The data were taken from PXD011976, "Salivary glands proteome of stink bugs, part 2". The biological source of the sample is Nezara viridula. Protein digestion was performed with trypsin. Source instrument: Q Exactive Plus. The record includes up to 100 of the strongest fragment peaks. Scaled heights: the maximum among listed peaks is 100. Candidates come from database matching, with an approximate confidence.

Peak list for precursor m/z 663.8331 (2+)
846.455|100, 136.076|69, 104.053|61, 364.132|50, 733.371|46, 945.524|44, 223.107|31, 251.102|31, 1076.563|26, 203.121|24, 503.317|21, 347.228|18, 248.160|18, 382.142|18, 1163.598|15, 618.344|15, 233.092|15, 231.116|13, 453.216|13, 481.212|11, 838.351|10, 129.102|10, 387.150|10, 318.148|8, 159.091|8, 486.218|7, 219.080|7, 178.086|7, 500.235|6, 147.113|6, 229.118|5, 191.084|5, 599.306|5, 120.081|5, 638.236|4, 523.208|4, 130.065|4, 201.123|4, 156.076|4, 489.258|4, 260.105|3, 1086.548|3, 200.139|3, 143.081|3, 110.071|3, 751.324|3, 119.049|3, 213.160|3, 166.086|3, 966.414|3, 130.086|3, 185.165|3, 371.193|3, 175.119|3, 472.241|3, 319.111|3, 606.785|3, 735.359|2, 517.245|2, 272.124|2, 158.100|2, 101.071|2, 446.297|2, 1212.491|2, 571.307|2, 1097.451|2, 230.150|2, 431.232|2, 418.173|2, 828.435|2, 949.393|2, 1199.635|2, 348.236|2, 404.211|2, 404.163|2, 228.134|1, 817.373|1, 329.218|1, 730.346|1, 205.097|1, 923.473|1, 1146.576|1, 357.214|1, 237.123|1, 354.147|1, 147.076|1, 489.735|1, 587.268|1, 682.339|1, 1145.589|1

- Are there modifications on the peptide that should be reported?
  None.

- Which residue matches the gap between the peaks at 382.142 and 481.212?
  The spacing comes out at 99.070. That corresponds to valine (V), residue mass 99.068.

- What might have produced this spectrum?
  YSMVIDDGVVTK
Probability correct: 99%

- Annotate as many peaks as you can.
  147.113: y1, 248.160: y2, 347.228: y3, 446.297: y4, 503.317: y5, 618.344: y6, 733.371: y7, 846.455: y8, 945.524: y9, 1076.563: y10, 1163.598: y11, 251.102: b2, 382.142: b3, 481.212: b4, 129.102: y1-H2O, 130.086: y1-NH3, 230.150: y2-H2O, 329.218: y3-H2O, 1145.589: y11-H2O, 1146.576: y11-NH3, 233.092: b2-H2O, 364.132: b3-H2O, 223.107: a2, 354.147: a3, 453.216: a4, 185.165: internal-VI-CO, 191.084: internal-SM-CO, 201.123: internal-VT, 203.121: internal-MV-CO, 213.160: internal-VI, 219.080: internal-SM, 229.118: internal-ID, 231.116: internal-MV, 272.124: internal-DGV, 318.148: internal-SMV, 357.214: internal-GVVT, 371.193: internal-DGVV, 387.150: internal-DDGV, 431.232: internal-SMVI, 104.053: imm M, 136.076: imm Y

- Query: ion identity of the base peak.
  At m/z 846.455 the ion is y8, which denotes the last 8 residues (IDDGVVTK), charge 1+.

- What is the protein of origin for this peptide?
  Peroxiredoxin-5 (NEZAVI_LOCUS15772, A0A9P0HV44), residues 152 to 163.

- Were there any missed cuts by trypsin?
  Count: 0.